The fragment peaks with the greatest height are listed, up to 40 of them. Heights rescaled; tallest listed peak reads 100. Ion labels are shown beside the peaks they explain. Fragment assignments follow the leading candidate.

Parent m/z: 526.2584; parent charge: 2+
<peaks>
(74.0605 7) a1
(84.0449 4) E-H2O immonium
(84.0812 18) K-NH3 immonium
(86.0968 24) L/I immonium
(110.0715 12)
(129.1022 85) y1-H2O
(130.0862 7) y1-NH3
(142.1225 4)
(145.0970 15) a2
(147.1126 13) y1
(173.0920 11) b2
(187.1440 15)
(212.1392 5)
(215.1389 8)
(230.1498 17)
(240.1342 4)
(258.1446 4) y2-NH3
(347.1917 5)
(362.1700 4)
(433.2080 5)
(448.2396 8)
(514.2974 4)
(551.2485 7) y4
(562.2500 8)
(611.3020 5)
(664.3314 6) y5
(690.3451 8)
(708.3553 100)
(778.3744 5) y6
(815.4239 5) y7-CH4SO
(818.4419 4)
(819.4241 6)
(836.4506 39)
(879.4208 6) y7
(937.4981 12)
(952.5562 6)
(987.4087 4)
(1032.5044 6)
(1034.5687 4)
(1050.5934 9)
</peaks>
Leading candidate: TATNIEM[Oxidation]QK, probability 0.95
Chemical formula: C42H74N12O17S
Monoisotopic mass: 1050.5016 Da
Mass error: +0.7 ppm
Intensity explained: 42%
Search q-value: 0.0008
Protein's organism: Nitrososphaera viennensis
Measured neutral mass: 1050.502 Da
Order not shown by the fragments: T1-A2, E6-Q8

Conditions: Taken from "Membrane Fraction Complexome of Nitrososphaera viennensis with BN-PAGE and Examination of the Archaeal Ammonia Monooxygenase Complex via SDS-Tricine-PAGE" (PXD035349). The origin of the sample is Nitrososphaera viennensis EN76. Experimental condition: strain: EN76; material: membrane fraction; medium: freshwater medium with ammonium chloride and pyruvate; setting: continuous bioreactor culture; extract: n-dodecyl-beta-D-maltoside solubilised membrane proteins, gel bands. The proteins underwent trypsin digestion. The data come from Q Exactive HF. Processing: isotope clusters collapsed and converted to charge 1; other peaks left as measured.